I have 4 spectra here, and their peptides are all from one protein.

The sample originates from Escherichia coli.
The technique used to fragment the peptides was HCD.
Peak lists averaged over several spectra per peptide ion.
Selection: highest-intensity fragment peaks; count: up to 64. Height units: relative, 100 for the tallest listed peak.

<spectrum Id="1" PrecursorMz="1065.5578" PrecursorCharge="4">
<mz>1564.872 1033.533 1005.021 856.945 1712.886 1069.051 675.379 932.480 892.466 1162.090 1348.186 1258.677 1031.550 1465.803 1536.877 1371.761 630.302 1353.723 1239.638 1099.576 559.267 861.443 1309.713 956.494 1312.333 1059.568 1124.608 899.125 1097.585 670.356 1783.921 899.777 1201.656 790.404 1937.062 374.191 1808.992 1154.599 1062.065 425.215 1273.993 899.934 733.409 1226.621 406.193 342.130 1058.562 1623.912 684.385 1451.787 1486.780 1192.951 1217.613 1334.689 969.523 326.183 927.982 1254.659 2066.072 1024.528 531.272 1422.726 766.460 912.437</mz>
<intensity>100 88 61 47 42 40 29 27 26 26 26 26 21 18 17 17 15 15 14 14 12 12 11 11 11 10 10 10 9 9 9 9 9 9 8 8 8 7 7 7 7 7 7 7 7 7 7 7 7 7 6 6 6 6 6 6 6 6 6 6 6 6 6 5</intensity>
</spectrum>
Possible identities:
1) IVIDSGVDSGRPIGVVPFQWAGPGAAPEDIGGIVAADLRN[+0.9840]SGK 99%
Interpreted peaks: int(PED) (342.130) | y4 (406.193) | int(PFQW) (559.267) | int(PFQWA) (630.302) | y21³⁺ (670.356) | y6 (675.379) | b15²⁺ (733.409) | y7 (790.404) | y17²⁺ (856.945) | y8 (861.443) | y18²⁺ (892.466) | y27³⁺ (899.125) | y19²⁺ (927.982) | y9 (932.480) | y20²⁺ (956.494) | y21²⁺ (1005.021) | y22-H2O²⁺ (1024.528) | y10 (1031.550) | y22²⁺ (1033.533) | b20²⁺ (1062.065) | y23²⁺ (1069.051) | b21²⁺ (1097.585) | b11 (1099.576) | y24²⁺ (1162.090) | y12 (1201.656) | y25-NH3²⁺ (1217.613) | y13 (1258.677) | b13 (1309.713) | y27²⁺ (1348.186) | y14 (1371.761) | b15 (1465.803) | y15 (1486.780) | a16 (1536.877) | b16 (1564.872) | y17 (1712.886) | y18 (1783.921) | b18 (1808.992) | b19 (1937.062) | y22 (2066.072)

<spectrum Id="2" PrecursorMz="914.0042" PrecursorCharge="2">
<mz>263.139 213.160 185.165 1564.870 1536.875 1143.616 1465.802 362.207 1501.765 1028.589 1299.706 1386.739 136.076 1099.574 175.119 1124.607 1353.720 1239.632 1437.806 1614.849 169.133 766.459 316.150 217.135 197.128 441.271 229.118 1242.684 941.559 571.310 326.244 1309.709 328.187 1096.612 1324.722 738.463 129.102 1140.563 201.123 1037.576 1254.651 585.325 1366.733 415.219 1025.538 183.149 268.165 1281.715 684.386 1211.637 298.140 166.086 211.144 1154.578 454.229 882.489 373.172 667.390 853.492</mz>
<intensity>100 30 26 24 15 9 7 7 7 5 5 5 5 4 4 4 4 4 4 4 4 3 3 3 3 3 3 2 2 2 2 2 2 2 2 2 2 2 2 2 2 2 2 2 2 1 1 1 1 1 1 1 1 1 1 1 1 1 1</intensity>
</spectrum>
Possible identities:
1) IVIDSGVDSGRPIGVVPF 99%
Interpreted peaks: y1 (166.086) | int(VP-CO) (169.133) | int(PI-CO) (183.149) | a2 (185.165) | int(VP) (197.128) | int(ID-CO) (201.123) | int(PI) (211.144) | b2 (213.160) | int(ID) (229.118) | y2 (263.139) | int(PIG) (268.165) | int(IDS-H2O) (298.140) | int(IDS) (316.150) | b3 (326.244) | int(VID) (328.187) | y3 (362.207) | int(IDSG) (373.172) | int(VIDS) (415.219) | b4 (441.271) | b6 (585.325) | y9 (941.559) | y10 (1028.589) | b11 (1099.574) | y11 (1143.616) | y12 (1242.684) | a13 (1281.715) | y13 (1299.706) | b13 (1309.709) | b14 (1366.733) | y14 (1386.739) | a15 (1437.806) | b15 (1465.802) | y15 (1501.765) | a16 (1536.875) | b16 (1564.870) | y16 (1614.849)

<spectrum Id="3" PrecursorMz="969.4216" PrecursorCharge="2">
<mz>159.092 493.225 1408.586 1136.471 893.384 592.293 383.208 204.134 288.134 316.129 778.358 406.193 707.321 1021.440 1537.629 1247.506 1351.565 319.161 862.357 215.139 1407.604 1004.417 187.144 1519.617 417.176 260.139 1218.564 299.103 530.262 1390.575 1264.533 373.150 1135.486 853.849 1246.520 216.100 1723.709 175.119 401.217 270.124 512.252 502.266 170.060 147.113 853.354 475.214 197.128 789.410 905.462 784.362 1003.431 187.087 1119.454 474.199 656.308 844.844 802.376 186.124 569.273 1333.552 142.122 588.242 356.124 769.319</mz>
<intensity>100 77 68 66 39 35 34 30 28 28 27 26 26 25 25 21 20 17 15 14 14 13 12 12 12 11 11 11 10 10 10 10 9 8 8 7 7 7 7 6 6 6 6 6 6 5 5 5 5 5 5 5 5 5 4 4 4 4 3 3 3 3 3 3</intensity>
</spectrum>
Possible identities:
1) ITWEGSQN[+0.9840]QDADVSSDGK 99%
Interpreted peaks: y1 (147.113) | immonium W (159.092) | y2-H2O (186.124) | a2 (187.144) | b2-H2O (197.128) | y2 (204.134) | b2 (215.139) | int(SQ) (216.100) | int(TW-CO) (260.139) | int(TW-H2O) (270.124) | int(TW) (288.134) | int(WE) (316.129) | y3 (319.161) | int(WEG) (373.150) | b3-H2O (383.208) | b3 (401.217) | y4 (406.193) | int(TWE) (417.176) | int(TWEG) (474.199) | y5-H2O (475.214) | y5 (493.225) | a4 (502.266) | b4-H2O (512.252) | b4 (530.262) | b5-H2O (569.273) | y6 (592.293) | b6-H2O (656.308) | y7 (707.321) | y15²⁺ (769.319) | y8 (778.358) | b7-H2O (784.362) | b7 (802.376) | y16-H2O²⁺ (853.354) | y16-NH3²⁺ (853.849) | y16²⁺ (862.357) | y9 (893.384) | y10-H2O (1003.431) | y10-NH3 (1004.417) | y10 (1021.440) | y11 (1136.471) | y12-H2O (1246.520) | y12-NH3 (1247.506) | y12 (1264.533) | y13-H2O (1333.552) | y13 (1351.565) | y14-H2O (1390.575) | y14 (1408.586) | y15-H2O (1519.617) | y15 (1537.629) | y16 (1723.709)

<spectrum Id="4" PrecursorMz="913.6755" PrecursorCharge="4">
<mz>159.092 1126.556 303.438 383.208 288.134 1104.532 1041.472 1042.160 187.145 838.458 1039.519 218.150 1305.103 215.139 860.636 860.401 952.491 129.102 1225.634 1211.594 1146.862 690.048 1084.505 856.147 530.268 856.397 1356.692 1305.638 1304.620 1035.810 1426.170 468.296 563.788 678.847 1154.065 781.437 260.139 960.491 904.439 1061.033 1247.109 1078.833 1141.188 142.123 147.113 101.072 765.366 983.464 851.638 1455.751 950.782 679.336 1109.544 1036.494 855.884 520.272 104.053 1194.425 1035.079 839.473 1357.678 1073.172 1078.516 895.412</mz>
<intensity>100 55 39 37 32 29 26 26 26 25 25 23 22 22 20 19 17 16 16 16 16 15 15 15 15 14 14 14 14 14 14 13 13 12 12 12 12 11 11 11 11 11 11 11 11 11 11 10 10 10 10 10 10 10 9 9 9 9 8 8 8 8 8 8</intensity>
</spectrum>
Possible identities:
1) ITWEGSQNQDADVSSDGKFMVMVSSNGGQQHIAK 99%
Interpreted peaks: immonium Q (101.072) | immonium M (104.053) | y1-H2O (129.102) | y1 (147.113) | immonium W (159.092) | a2 (187.145) | b2 (215.139) | y2 (218.150) | int(TW-CO) (260.139) | int(TW) (288.134) | b3-H2O (383.208) | y4 (468.296) | y10²⁺ (520.272) | b4 (530.268) | y11²⁺ (563.788) | y13²⁺ (678.847) | y7 (781.437) | y8 (838.458) | y8 isotope (839.473) | y27³⁺ (950.782) | y9 (952.491) | y10 (1039.519) | y30³⁺ (1041.472) | y20²⁺ (1061.033) | y31³⁺ (1084.505) | y21²⁺ (1104.532) | y11-NH3 (1109.544) | y11 (1126.556) | y22²⁺ (1154.065) | y23²⁺ (1211.594) | y12 (1225.634) | y24²⁺ (1247.109) | y25²⁺ (1304.620) | y25²⁺ isotope (1305.103) | y13 (1356.692) | y13 isotope (1357.678) | y14 (1455.751)

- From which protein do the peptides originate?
  Tol-Pal system protein TolB (tolB, P0A855).

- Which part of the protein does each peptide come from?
  IVIDSGVDSGRPIGVVPF (25-42), IVIDSGVDSGRPIGVVPFQWAGPGAAPEDIGGIVAADLRNSGK (25-67), ITWEGSQNQDADVSSDGK (327-344), ITWEGSQNQDADVSSDGKFMVMVSSNGGQQHIAK (327-360).

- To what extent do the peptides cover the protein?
  18% (77 of 430 residues).